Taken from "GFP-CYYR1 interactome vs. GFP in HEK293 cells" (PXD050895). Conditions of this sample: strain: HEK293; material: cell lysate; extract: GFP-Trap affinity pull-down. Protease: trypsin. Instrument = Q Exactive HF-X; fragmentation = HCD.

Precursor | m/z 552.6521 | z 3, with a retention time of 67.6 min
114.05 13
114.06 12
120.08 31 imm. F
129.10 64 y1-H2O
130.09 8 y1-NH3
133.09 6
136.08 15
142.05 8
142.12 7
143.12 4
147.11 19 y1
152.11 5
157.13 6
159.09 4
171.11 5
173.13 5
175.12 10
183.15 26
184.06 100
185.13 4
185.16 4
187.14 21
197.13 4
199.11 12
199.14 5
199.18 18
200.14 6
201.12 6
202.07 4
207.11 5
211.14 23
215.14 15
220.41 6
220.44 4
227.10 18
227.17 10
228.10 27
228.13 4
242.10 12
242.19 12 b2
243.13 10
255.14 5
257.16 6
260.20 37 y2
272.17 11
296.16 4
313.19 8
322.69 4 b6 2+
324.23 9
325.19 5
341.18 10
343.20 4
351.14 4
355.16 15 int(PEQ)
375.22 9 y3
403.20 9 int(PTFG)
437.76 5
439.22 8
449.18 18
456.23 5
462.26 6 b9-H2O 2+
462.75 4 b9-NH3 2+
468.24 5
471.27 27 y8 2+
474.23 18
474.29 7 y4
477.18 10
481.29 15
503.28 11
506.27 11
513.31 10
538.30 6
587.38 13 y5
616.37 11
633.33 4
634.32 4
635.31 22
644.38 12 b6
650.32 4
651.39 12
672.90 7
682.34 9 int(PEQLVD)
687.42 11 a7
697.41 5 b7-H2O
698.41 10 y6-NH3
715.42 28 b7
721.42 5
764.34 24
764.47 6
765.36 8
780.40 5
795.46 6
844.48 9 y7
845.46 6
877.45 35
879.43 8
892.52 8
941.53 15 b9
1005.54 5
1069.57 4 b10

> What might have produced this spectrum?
{"KLPTFGAPEQLVDLK": "99%"}

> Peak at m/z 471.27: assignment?
The signal at m/z 471.27 is annotated y8 2+: the last 8 residues (PEQLVDLK), charge 2+.

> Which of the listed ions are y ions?
y1, y2, y3, y4, y5, y7 and y8.